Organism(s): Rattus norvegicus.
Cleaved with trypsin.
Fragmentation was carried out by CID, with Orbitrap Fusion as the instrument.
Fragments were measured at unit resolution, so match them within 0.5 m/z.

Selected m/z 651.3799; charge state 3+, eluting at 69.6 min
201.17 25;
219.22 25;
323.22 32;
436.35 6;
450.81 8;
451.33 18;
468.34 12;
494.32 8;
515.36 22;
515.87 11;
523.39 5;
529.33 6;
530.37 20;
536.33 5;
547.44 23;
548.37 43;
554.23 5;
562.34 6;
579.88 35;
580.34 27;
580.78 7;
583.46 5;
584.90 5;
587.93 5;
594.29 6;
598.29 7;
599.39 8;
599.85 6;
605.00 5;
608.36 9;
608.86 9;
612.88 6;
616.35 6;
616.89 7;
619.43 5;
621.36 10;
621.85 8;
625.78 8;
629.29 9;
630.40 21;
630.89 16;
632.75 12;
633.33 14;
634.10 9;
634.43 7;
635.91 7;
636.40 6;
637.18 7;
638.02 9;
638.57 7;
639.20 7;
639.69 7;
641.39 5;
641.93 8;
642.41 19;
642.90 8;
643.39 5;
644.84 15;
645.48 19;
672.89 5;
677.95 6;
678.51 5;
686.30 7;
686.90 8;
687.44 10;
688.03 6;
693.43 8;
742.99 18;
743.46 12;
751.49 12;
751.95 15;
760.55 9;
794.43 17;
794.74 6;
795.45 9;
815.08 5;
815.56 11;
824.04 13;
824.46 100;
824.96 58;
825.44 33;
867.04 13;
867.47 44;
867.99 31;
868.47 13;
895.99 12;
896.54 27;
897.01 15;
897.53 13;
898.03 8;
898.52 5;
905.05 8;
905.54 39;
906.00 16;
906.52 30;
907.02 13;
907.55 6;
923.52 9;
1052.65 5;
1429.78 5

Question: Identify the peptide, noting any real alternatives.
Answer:
  [iTRAQ8plex]-YK[iTRAQ8plex]EETIEK[iTRAQ8plex] - 0.99

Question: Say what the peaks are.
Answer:
b2++ 450.81
y1+ 451.33
b1+ 468.34
b3++ 515.36
y2-H2O+ 562.34
b4++ 579.88
y2+ 580.34
b5-H2O++ 621.36
b5++ 630.40
parent-H2O+++ 645.48
b6++ 686.90
y3+ 693.43
b7++ 751.49
y4+ 794.43
y5+ 923.52
y6+ 1052.65

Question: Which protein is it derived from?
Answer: Large ribosomal subunit protein uL24 (Rpl26, P12749), residues 135 to 142; the same sequence is also encoded elsewhere (other genes: 3).

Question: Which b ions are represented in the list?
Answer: b1, b2, b3, b4, b5, b6 and b7.

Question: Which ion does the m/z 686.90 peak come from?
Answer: m/z: 686.90 | Ion: b6++ | Description: the first 6 residues (YKEETI), charge 2+